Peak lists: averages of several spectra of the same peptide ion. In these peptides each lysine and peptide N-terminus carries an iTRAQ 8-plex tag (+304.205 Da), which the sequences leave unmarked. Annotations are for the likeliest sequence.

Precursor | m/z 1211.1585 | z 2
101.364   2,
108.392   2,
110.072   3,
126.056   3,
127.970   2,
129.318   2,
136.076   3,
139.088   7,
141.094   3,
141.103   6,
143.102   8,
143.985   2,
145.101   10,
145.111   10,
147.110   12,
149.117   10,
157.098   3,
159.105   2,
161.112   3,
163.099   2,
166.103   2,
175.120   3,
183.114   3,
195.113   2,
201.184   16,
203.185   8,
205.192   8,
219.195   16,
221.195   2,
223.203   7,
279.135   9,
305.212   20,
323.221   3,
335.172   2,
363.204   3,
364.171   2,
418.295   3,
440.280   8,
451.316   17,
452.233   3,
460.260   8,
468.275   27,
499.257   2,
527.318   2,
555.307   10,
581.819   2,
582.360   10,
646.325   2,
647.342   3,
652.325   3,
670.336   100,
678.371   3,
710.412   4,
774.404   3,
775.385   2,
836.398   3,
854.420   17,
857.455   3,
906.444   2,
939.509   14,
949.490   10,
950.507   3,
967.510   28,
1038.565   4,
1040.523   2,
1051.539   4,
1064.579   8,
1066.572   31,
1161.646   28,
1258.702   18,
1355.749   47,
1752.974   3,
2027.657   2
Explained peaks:
y1 +K: 451.316
y2 +M: 582.360
y3 +Q: 710.412
y6 +PAW: 1064.579
y7 +P: 1161.646
y8 +P: 1258.702
y9 +P: 1355.749
y9++: 678.371
b1 +Y: 468.275
b2 +S: 555.307
b3 +D: 670.336
b5 +PS: 854.420
b6 +I: 967.510
b7 +V: 1066.572
y5-NH3: 950.507
b3-H2O: 652.325
b5-H2O: 836.398
b6-H2O: 949.490
a1: 440.280
a2: 527.318
a6: 939.509
a7: 1038.565
int(PP): 195.113
int(PPPA): 363.204
int(PPAW): 452.233
int(PPPPA): 460.260
int(PPPPAW): 646.325
immonium Y: 136.076
cleaved tag: 305.212
Interpretation: YSDPSIVPPPPAWQMK
Certainty: 0.95
Monoisotopic mass: 2420.3024 Da | From protein: Cytochrome b561 homolog 1 (yodB, P76345) | Species: Escherichia coli | Order taken from the database: P4-S5, P11-W13

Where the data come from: Material from Escherichia coli was analysed. Tandem mass spectra were obtained by HCD.